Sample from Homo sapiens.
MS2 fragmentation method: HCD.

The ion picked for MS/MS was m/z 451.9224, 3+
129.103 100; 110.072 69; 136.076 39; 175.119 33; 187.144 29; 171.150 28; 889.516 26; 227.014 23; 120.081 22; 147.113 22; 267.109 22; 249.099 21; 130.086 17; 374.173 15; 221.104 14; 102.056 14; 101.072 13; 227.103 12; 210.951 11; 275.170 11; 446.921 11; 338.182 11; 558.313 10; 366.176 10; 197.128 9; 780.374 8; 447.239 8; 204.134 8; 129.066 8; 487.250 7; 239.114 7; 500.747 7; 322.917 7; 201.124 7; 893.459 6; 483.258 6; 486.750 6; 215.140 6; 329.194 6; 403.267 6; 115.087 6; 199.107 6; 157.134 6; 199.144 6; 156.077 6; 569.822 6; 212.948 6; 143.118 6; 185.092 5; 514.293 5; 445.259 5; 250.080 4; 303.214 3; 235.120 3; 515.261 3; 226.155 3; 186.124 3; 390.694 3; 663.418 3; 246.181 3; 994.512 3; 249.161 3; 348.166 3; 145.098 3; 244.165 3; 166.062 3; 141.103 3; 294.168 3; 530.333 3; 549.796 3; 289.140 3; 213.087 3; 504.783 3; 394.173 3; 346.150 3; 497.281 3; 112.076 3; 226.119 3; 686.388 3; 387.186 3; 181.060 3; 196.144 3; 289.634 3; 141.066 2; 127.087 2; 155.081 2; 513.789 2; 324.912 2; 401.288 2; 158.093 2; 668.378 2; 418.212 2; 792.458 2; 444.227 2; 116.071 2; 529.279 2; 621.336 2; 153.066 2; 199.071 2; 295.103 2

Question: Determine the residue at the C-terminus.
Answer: Lysine [K].

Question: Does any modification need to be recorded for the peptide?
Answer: No modification to report.

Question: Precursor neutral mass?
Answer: The neutral mass is 1352.745 Da, from (m/z − 1.00728) × 3.

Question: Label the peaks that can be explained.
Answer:
y1-H2O: 129.103
immonium H: 110.072
a2: 171.150
y8: 889.516
immonium F: 120.081
y1: 147.113
y1-NH3: 130.086
PEF internal: 374.173
immonium E: 102.056
y3: 275.170
VEH internal: 366.176
b4-H2O: 447.239
y2: 204.134
y4: 403.267
b2: 199.144
y8++: 445.259
y2-H2O: 186.124
y6: 663.418
VEH-H2O internal: 348.166
y9-H2O++: 504.783
PEFLKA internal: 686.388
y9++: 513.789
y7: 792.458

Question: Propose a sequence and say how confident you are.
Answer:
1. VVEHPEFLKAGK - 99%